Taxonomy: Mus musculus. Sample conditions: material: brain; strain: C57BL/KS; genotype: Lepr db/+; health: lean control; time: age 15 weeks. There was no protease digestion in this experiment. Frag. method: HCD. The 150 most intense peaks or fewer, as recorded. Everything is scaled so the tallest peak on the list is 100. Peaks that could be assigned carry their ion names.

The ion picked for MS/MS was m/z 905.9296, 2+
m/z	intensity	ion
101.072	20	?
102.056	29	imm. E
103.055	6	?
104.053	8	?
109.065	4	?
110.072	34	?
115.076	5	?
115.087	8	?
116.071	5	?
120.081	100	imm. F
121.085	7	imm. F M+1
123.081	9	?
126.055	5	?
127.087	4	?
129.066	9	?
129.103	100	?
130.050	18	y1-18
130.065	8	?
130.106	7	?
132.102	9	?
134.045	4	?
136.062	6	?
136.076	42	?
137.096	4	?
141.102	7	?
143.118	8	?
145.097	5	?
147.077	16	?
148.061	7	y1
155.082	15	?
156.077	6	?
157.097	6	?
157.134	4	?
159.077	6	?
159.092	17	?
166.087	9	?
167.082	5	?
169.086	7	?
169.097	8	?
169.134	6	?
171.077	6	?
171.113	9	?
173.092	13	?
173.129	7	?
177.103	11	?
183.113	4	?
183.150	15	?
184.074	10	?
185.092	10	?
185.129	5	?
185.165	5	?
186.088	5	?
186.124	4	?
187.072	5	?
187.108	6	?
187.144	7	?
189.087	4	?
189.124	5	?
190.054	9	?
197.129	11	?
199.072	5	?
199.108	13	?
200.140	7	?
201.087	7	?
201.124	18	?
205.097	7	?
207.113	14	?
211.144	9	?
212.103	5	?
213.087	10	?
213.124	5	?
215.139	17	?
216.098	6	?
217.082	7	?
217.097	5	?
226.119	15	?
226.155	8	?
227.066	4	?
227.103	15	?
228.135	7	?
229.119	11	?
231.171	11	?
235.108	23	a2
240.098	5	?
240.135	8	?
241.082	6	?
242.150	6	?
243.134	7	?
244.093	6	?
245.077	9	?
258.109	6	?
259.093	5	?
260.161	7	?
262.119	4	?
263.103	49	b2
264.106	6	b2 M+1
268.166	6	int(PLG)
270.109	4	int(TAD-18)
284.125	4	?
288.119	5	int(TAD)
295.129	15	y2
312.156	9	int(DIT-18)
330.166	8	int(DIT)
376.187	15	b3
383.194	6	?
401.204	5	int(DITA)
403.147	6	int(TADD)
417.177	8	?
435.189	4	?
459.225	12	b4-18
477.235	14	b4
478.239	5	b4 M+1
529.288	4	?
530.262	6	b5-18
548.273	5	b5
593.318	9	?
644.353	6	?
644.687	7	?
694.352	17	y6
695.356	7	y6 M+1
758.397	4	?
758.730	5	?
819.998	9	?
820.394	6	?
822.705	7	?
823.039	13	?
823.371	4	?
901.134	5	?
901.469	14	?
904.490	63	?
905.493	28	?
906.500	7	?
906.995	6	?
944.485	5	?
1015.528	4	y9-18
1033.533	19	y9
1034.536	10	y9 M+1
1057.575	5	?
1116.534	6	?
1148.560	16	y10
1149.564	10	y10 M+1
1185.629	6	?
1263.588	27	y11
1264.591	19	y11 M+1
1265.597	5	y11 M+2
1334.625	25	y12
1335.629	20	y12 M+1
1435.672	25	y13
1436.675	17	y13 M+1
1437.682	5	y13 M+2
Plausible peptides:
1. FDITADDEPLGRVSFE, probability 99%
Theoretical neutral mass: 1809.8421 Da | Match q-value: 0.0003 | Taxon: Mus musculus | Neutral mass: 1809.845 Da